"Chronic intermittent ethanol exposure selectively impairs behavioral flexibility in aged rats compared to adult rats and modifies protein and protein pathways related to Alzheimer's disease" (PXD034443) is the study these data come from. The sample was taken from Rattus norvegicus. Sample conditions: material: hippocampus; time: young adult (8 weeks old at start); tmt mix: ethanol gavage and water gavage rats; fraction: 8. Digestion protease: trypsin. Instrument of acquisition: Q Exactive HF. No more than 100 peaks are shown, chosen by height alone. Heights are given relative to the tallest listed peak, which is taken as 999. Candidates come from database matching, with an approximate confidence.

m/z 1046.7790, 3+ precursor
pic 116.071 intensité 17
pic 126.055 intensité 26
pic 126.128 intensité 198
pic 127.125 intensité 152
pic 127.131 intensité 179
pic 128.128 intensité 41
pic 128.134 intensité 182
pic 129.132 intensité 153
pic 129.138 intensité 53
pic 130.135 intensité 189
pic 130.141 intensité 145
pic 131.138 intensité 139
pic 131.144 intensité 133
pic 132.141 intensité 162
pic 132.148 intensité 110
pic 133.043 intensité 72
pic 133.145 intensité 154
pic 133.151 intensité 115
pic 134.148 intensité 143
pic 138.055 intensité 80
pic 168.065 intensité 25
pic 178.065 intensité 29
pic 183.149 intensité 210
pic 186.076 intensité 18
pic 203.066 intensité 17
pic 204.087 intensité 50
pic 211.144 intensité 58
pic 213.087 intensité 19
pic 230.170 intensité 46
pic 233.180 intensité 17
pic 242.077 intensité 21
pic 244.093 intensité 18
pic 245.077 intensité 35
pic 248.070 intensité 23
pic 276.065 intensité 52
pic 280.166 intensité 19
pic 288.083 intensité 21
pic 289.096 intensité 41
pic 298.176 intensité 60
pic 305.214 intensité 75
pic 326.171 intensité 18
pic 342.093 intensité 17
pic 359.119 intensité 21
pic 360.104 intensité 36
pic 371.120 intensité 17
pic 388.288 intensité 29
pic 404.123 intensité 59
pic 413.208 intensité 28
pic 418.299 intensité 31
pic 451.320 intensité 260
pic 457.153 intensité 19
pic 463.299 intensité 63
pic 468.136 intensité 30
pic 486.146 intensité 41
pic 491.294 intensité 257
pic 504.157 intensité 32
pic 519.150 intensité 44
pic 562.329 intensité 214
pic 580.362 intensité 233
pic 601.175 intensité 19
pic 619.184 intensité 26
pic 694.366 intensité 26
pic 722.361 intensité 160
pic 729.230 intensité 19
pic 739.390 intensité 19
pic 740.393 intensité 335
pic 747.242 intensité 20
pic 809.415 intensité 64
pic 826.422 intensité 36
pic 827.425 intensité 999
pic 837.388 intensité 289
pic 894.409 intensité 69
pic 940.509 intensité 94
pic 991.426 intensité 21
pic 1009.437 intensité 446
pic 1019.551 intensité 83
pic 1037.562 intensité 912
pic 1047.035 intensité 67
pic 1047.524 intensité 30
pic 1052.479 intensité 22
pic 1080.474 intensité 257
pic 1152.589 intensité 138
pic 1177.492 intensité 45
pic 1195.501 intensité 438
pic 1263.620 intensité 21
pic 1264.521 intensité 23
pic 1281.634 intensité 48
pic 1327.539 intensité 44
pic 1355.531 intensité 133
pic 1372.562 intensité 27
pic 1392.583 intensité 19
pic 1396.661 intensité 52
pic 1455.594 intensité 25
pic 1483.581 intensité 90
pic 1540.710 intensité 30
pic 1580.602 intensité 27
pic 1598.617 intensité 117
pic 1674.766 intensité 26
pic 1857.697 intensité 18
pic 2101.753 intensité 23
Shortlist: {"(tmtpro)-WAC(cam)DGDADC(cam)QDGSDEDPISC(cam)EK(tmtpro)": "near certain, 99%"}
Modified residues: a TMTpro tag on the N-terminus, carbamidomethylation on C3, carbamidomethylation on C9, carbamidomethylation on C20 and a TMTpro tag on K22
Molecular formula: C114[13C]14H194N30[15N]4O51S3
Calculated monoisotopic mass: 3137.3145 Da
Mass error: +0.2 ppm
Matched intensity: 91%
Bonds covered: 20 of 21
Species: Rattus norvegicus
Stretches of unproven order: G12-S13
Ion assignments: 451.320 is y1 | 580.362 is y2 | 740.393 is y3 | 827.425 is y4 | 940.509 is y5 | 1037.562 is y6 | 1152.589 is y7 | 1281.634 is y8 | 1396.661 is y9 | 1540.710 is y11 | 491.294 is b1 | 562.329 is b2 | 722.361 is b3 | 837.388 is b4 | 894.409 is b5 | 1009.437 is b6 | 1080.474 is b7 | 1195.501 is b8 | 1355.531 is b9 | 1483.581 is b10 | 1598.617 is b11 | 1857.697 is b14 | 2101.753 is b16 | 809.415 is y4-H2O | 1019.551 is y6-H2O | 1263.620 is y8-H2O | 991.426 is b6-H2O | 1177.492 is b8-H2O | 1580.602 is b11-H2O | 463.299 is a1 | 694.366 is a3 | 1052.479 is a7 | 1327.539 is a9 | 1455.594 is a10 | 183.149 is int. PI-CO | 203.066 is int. SD | 211.144 is int. PI | 213.087 is int. DP | 244.093 is int. QD | 245.077 is int. DE | 248.070 is int. SC(cam) | 276.065 is int. C(cam)D | 280.166 is int. PIS-H2O | 288.083 is int. DGD | 289.096 is int. C(cam)Q | 298.176 is int. PIS | 326.171 is int. DPI | 342.093 is int. DED-H2O | 359.119 is int. DGDA | 360.104 is int. DED | 404.123 is int. DC(cam)Q | 457.153 is int. DEDP | 519.150 is int. DC(cam)QD | 133.043 is imm. C(cam) | 305.214 is intact tag | 126.128 is reporter | 127.125 is reporter | 127.131 is reporter | 128.128 is reporter | 128.134 is reporter | 129.132 is reporter | 129.138 is reporter | 130.135 is reporter | 130.141 is reporter | 131.138 is reporter | 131.144 is reporter | 132.141 is reporter | 132.148 is reporter | 133.145 is reporter | 133.151 is reporter | 134.148 is reporter